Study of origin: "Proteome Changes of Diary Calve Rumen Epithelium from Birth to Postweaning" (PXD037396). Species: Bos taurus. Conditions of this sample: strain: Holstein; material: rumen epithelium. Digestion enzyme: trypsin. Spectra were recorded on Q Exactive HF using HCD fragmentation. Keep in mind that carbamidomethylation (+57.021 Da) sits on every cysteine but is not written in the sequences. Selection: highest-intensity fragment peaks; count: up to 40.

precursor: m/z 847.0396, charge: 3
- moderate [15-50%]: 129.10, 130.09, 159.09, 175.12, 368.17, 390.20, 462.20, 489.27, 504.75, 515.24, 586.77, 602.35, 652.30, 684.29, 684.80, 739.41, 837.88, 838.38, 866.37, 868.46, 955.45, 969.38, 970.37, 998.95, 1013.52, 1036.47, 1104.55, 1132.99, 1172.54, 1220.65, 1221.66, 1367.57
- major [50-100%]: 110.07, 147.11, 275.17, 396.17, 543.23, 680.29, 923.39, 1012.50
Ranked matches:
- [Gln->pyro-Glu]-QFHFHWGITDDCGSEHLVDGAK	0.99
Modifications: cyclisation to pyroglutamate on the N-terminus | Formula: C113H155N31O35S | Calculated mass: 2538.1023 Da | Precursor mass error: -2.1 ppm | Backbone bonds with an ion: 15 of 21 | Measured neutral mass: 2538.097 Da | Residues the ladder does not order: Q1-H3, T9-D11, G13-S14, G20-A21
Annotation: 396.17 b3; 110.07 immonium H; 275.17 y3; 680.29 b5; 147.11 y1; 543.23 b4; 1012.50 y10; 923.39 b7; 390.20 y4; 652.30 a5; 739.41 y7; 489.27 y5; 462.20 b7²⁺; 684.29 b11²⁺; 838.38 a6; 1036.47 b8; 515.24 a4; 866.37 b6; 129.10 y1-H2O; 602.35 y6; 586.77 y11²⁺; 868.46 y8; 969.38 b16²⁺; 1367.57 b11; 1132.99 b19²⁺; 998.95 y18²⁺; 159.09 immonium W; 1172.54 y11; 130.09 y1-NH3; 368.17 a3